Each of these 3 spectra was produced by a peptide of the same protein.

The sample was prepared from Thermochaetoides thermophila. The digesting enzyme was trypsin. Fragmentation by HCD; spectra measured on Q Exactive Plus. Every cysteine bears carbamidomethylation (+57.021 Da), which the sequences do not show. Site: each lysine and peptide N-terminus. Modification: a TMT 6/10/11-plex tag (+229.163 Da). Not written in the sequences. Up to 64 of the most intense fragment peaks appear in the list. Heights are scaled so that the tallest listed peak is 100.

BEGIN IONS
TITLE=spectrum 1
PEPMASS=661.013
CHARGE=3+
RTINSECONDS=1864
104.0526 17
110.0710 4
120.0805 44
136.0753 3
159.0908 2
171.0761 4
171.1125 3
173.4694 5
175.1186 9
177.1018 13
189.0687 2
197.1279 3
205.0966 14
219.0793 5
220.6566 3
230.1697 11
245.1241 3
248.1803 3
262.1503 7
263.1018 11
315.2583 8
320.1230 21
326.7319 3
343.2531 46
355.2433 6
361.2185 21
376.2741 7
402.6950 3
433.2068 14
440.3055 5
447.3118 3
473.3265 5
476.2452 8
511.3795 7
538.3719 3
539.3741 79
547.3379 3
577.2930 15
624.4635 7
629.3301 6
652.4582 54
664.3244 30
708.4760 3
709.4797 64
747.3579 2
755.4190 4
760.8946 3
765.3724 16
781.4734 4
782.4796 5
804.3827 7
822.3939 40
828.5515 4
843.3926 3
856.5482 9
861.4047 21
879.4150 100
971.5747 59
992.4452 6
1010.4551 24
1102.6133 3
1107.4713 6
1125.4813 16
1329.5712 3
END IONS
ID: IPVIGFDMGGTSTDVSR (0.99)
Fragment matches:
- y1+, 175.1186
- y2+, 262.1503
- y3+, 361.2185
- y4+, 476.2452
- y5+, 577.2930
- y6+, 664.3244
- y7+, 765.3724
- y8+, 822.3939
- y9+, 879.4150
- y10+, 1010.4551
- y11+, 1125.4813
- y13+, 1329.5712
- b1+, 343.2531
- b2+, 440.3055
- b3+, 539.3741
- b4+, 652.4582
- b5+, 709.4797
- b6+, 856.5482
- b7+, 971.5747
- b8+, 1102.6133
- y2-NH3+, 245.1241
- y7-H2O+, 747.3579
- y8-H2O+, 804.3827
- y8-H2O++, 402.6950
- y9-H2O+, 861.4047
- y10-H2O+, 992.4452
- y11-H2O+, 1107.4713
- a1+, 315.2583
- a3+, 511.3795
- a4+, 624.4635
- a6+, 828.5515
- internal IG, 171.1125
- internal GF-CO, 177.1018
- internal MG, 189.0687
- internal PV, 197.1279
- internal GF, 205.0966
- internal FD, 263.1018
- internal GFD, 320.1230
- internal IGFD, 433.2068
- internal PVIGFD, 629.3301
- imm. M, 104.0526
- imm. F, 120.0805
- intact tag, 230.1697

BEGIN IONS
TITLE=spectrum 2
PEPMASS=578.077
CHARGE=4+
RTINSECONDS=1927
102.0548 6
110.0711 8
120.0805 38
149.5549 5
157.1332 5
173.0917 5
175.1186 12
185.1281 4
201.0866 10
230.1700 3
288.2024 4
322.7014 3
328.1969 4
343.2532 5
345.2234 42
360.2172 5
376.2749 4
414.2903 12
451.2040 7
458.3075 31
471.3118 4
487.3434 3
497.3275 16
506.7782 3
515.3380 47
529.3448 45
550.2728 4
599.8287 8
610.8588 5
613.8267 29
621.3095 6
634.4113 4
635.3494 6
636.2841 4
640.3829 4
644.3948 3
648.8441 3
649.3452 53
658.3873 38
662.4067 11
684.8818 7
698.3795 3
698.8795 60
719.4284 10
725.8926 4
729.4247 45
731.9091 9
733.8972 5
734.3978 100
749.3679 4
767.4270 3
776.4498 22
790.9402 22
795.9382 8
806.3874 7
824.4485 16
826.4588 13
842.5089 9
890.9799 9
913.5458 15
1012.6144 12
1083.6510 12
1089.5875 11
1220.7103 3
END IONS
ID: LATFGGAGGQHAVAIAEALGIR (0.99)
Fragment matches:
- y1+, 175.1186
- y2+, 288.2024
- y3+, 345.2234
- y4+, 458.3075
- y5+, 529.3448
- y6+, 658.3873
- y7+, 729.4247
- y8+, 842.5089
- y9+, 913.5458
- y10+, 1012.6144
- y11+, 1083.6510
- y12+, 1220.7103
- y12++, 610.8588
- y15++, 731.9091
- y16++, 767.4270
- y17++, 795.9382
- y18++, 824.4485
- b1+, 343.2532
- b2+, 414.2903
- b3+, 515.3380
- b4+, 662.4067
- b5+, 719.4284
- b6+, 776.4498
- b10+, 1089.5875
- b11++, 613.8267
- b12++, 649.3452
- b13++, 698.8795
- b14++, 734.3978
- b15++, 790.9402
- b16++, 826.4588
- b17++, 890.9799
- y3-NH3+, 328.1969
- y6-H2O+, 640.3829
- b3-H2O+, 497.3275
- b4-H2O+, 644.3948
- a3+, 487.3434
- a4+, 634.4113
- internal AI-CO, 157.1332
- internal AT, 173.0917
- internal AI, 185.1281
- internal AE, 201.0866
- imm. E, 102.0548
- imm. H, 110.0711
- imm. F, 120.0805
- intact tag, 230.1700

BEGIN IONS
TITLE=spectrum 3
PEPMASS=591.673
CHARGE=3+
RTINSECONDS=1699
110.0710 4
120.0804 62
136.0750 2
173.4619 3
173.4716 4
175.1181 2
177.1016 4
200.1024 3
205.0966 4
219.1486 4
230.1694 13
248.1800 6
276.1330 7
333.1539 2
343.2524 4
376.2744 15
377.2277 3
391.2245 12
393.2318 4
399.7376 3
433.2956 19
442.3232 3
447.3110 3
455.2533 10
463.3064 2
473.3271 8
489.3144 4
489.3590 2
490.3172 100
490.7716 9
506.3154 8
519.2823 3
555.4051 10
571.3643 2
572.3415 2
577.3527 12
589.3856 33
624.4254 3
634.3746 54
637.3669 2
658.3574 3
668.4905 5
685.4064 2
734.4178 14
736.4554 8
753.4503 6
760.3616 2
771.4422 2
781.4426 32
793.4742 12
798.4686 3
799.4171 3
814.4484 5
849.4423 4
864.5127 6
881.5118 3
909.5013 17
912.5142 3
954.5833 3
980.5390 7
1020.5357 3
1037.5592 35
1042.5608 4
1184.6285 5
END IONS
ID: YIAGFQAGFVGGK (0.99)
Fragment matches:
- y1+, 376.2744
- y2+, 433.2956
- y3+, 490.3172
- y4+, 589.3856
- y5+, 736.4554
- y6+, 793.4742
- y7+, 864.5127
- b1+, 393.2318
- b2+, 506.3154
- b3+, 577.3527
- b4+, 634.3746
- b5+, 781.4426
- b6+, 909.5013
- b7+, 980.5390
- b8+, 1037.5592
- b9+, 1184.6285
- b8-NH3+, 1020.5357
- a5+, 753.4503
- a6+, 881.5118
- internal GF-CO, 177.1016
- internal QA, 200.1024
- internal GF, 205.0966
- internal FQ, 276.1330
- internal GFQ, 333.1539
- imm. F, 120.0804
- imm. Y, 136.0750
- intact tag, 230.1694

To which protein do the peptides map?
Putative oxysterol binding protein (CTHT_0051110, G0SDA8, Chaetomium thermophilum).